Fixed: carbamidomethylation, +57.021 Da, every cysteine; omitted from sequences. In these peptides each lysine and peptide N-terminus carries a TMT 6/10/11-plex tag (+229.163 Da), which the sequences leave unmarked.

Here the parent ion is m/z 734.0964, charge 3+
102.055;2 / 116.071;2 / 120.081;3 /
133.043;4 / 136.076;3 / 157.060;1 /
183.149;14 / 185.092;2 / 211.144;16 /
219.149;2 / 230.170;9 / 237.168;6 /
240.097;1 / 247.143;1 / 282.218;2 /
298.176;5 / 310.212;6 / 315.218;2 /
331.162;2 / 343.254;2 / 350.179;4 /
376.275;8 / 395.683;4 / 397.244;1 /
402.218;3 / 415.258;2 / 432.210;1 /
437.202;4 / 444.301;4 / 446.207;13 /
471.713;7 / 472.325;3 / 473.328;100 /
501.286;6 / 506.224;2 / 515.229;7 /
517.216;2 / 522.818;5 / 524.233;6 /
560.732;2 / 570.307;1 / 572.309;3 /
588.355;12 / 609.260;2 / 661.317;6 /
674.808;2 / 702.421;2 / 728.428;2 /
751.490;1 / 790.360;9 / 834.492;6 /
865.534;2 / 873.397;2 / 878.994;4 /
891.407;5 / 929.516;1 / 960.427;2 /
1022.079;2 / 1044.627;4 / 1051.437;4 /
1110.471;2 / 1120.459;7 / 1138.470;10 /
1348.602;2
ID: LTPPLNYTLEAEKPR (prob. 90%)
Formula: C95[13C]8H168N22[15N]2O28; Theoretical neutral mass: 2199.2669 Da; Matched intensity: 9%; Bond coverage: 6 of 14; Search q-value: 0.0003; Observed mass: 2199.267 Da
Identified fragments:
315.218,y3++
415.258,y5++
878.994,y13++
929.516,y14++
343.254,b1+
444.301,b2+
751.490,b5+
865.534,b6+
102.055,immonium E
136.076,immonium Y
230.170,intact tag

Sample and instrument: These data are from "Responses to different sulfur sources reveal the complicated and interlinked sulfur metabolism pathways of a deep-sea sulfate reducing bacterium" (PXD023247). Sampled organism(s): Oceanidesulfovibrio marinus. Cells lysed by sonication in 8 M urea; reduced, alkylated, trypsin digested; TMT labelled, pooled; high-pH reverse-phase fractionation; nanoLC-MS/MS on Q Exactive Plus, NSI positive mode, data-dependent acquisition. Conditions of this sample: run type: fraction series; strain: CS1; material: cells. Enzyme: trypsin. Mass spectrometer: Q Exactive Plus. Fragmentation method: HCD.